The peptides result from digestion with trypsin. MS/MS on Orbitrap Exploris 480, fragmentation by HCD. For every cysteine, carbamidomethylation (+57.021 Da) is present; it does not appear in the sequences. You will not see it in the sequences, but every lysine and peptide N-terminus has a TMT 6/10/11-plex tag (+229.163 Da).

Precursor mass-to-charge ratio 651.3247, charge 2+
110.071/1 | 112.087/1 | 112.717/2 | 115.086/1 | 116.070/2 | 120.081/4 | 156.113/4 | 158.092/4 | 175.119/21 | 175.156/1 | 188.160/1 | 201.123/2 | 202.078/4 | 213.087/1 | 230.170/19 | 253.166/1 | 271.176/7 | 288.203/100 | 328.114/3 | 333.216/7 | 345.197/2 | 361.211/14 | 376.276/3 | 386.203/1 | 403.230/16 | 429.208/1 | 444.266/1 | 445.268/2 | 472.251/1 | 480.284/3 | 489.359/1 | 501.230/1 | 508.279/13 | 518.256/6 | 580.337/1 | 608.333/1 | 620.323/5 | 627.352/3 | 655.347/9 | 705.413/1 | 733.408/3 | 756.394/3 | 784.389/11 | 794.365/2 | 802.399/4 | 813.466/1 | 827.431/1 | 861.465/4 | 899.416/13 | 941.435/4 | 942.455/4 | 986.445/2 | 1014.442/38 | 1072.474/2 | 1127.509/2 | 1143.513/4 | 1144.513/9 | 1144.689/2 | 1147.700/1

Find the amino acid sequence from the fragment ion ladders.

For precursor m/z 651.3247 and charge 2+: neutral mass 1300.635 Da.

Reading the y ions from the C-terminus, with water plus a proton (19.018) as the start:
y1 175.119: +156.101 = R
y2 288.203: +113.084 = L/I
y3 403.230: +115.027 = D
y4 518.256: +115.026 = possibly D
y6 794.365: +276.109 = perhaps E + F (order unknown)
y7 941.435: +147.070 = F
Last y ion to MH+: 360.21 = M with the terminal +229.16

b series | from N-terminus | start H+ (1.007):
b1 361.211: +360.204 = M with the terminal +229.16
b2 508.279: +147.068 = F
b3 655.347: +147.068 = F
b4 784.389: +129.042 = E
b5 899.416: +115.027 = possibly D
b6 1014.442: +115.026 = D
Delta (MH+ - H2O - last b): 269.19 = perhaps L/I + R (order unknown)

So far the sequence reads MFFE<115.027>DLR, with masses in place of the unread parts. Each L may be isoleucine.

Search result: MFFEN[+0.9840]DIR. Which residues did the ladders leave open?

Gap 115.027 -> N[+0.9840] (115.027)
The whole peptide comes to 1300.632 Da, against 1300.635 measured.

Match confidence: 0.99
Fragment assignments: imm(R-NH3) = 112.087; imm(F) = 120.081; y1-NH3 = 158.092; y1 = 175.119; whole tag = 230.170; y2-NH3 = 271.176; y2 = 288.203; a1 = 333.216; b1 = 361.211; y3-NH3 = 386.203; y3 = 403.230; a2 = 480.284; y4-NH3 = 501.230; b2 = 508.279; y4 = 518.256; a3 = 627.352; b3 = 655.347; a4 = 756.394; b4 = 784.389; y6 = 794.365; b5 = 899.416; y7 = 941.435; a6 = 986.445; b6 = 1014.442